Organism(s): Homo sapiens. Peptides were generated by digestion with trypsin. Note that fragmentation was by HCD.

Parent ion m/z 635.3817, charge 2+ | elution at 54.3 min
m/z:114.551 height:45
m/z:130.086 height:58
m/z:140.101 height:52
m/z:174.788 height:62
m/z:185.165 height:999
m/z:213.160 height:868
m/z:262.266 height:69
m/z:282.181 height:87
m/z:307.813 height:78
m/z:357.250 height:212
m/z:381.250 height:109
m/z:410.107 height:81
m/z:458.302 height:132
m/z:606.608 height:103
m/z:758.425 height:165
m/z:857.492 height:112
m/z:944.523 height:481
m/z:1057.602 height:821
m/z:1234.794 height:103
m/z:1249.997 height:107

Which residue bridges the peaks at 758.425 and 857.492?
The distance between the peaks is 99.067, which fits the residue mass of valine (V), 99.068.

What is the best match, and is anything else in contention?
IVISVNWTPLK - near certain, 99%

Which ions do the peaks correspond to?
* 357.250 = y3+
* 458.302 = y4+
* 758.425 = y6+
* 857.492 = y7+
* 944.523 = y8+
* 1057.602 = y9+
* 213.160 = b2+
* 130.086 = y1-NH3+
* 185.165 = a2+

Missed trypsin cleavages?
No missed cleavages.

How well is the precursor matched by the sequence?
The computed m/z is 635.3819; the error is therefore -0.3 ppm.